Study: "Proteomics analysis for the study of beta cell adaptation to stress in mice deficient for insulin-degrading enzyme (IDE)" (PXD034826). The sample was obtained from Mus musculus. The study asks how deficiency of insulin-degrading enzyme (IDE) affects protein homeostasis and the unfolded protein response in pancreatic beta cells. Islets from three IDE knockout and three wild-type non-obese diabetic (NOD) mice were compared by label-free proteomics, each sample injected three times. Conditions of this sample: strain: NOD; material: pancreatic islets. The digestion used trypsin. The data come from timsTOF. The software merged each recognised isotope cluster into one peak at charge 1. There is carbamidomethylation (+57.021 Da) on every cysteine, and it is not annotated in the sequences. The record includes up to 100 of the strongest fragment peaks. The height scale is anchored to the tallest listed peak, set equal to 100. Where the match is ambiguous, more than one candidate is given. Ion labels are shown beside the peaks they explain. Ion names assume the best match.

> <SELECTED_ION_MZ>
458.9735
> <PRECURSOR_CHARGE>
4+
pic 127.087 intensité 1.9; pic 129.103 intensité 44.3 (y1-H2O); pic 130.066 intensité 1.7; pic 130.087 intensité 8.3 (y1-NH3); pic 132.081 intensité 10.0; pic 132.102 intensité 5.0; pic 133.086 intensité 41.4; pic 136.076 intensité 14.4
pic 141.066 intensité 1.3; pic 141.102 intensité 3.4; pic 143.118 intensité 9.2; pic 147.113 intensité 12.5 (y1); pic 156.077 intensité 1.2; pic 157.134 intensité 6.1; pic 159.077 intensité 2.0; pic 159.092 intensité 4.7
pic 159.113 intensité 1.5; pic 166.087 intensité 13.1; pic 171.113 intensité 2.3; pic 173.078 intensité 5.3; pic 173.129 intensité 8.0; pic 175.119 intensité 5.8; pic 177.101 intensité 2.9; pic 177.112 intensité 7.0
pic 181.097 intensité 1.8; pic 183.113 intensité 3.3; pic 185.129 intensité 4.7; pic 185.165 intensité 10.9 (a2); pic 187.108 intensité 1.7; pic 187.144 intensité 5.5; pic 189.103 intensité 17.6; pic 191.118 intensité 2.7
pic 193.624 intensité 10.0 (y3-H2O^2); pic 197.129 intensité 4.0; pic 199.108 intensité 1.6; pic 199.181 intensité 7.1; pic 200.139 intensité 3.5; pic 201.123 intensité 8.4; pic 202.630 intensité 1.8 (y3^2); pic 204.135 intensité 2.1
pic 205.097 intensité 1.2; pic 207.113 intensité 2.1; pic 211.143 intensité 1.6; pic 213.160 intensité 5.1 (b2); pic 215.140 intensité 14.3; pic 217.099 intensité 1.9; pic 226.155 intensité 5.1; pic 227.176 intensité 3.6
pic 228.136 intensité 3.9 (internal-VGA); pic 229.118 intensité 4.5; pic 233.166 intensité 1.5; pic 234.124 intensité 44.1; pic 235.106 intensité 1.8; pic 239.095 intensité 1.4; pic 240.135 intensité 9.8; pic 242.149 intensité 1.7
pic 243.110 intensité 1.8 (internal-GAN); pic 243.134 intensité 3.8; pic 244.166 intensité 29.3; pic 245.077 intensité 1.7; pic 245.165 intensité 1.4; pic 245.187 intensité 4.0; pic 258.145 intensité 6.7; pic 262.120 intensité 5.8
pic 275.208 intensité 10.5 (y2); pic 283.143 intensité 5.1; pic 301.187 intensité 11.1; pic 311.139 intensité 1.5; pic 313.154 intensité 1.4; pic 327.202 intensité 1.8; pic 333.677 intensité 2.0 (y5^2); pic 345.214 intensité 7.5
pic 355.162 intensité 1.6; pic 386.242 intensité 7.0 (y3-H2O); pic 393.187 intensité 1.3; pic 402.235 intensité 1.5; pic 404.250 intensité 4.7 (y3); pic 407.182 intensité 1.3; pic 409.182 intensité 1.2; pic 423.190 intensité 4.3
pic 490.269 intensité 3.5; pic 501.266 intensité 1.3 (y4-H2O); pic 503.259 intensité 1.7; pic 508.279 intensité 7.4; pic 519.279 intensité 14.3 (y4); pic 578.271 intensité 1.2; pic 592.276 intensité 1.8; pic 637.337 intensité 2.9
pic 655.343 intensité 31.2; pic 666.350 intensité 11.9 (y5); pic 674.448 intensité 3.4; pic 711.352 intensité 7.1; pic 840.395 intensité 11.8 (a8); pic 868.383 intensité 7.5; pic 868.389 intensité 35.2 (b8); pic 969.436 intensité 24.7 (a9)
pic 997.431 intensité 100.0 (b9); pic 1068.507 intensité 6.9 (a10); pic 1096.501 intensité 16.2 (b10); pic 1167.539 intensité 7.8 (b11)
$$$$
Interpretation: VLVGANFEEVAFDEKK with a calcium ion in place of two protons (+37.947 Da); the site is not settled
Confidence: 90%
Protein's organism: Mus musculus